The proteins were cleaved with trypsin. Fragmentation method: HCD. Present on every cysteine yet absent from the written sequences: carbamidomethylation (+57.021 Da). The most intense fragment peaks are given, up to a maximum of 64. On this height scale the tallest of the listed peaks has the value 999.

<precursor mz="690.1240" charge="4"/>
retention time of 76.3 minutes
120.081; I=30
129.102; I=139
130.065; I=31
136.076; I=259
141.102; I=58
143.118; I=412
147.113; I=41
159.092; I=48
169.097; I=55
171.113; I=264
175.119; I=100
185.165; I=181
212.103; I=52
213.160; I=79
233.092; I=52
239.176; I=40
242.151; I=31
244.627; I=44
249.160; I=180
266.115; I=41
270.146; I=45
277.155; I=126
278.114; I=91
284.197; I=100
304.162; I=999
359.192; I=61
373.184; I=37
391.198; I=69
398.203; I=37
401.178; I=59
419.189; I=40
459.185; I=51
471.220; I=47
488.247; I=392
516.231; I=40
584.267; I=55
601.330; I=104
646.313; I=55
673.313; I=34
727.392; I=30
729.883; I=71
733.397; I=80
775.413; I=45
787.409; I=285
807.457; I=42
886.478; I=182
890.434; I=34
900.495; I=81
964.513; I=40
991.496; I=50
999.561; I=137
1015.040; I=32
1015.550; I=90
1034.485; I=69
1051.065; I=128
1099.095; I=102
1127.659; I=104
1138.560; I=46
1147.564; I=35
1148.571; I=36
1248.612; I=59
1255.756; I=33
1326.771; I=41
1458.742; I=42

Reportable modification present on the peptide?
Negative.

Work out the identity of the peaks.
175.119 [y1]; 304.162 [y2]; 391.198 [y3]; 488.247 [y4]; 244.627 [y4++]; 601.330 [y5]; 787.409 [y6]; 886.478 [y7]; 999.561 [y8]; 1127.659 [y9]; 1255.756 [y10]; 807.457 [y13++]; 900.495 [y15++]; 1015.040 [y17++]; 1099.095 [y19++]; 171.113 [b2]; 284.197 [b3]; 373.184 [y3-H2O]; 471.220 [y4-NH3]; 143.118 [a2]; 141.102 [int(PA-CO)]; 169.097 [int(PA)]; 185.165 [int(VI-CO)]; 212.103 [int(NP)]; 213.160 [int(VI)]; 249.160 [int(IY-CO)]; 270.146 [int(PAT)]; 277.155 [int(IY)]; 278.114 [int(YN)]; 398.203 [int(PATQ)]; 584.267 [int(PATQAD)]; 136.076 [immonium Y]; 159.092 [immonium W]

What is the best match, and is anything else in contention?
AVIYNPATQADWTAKKLVWIPSER
Match probability: 99%

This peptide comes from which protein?
Myosin-10 (MYH10, P35580), residues 19 to 42.

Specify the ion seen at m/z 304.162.
What appears at m/z 304.162 is y2, namely the last 2 residues (ER), charge 1+.

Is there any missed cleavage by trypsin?
2 left uncut: after K15 and K16.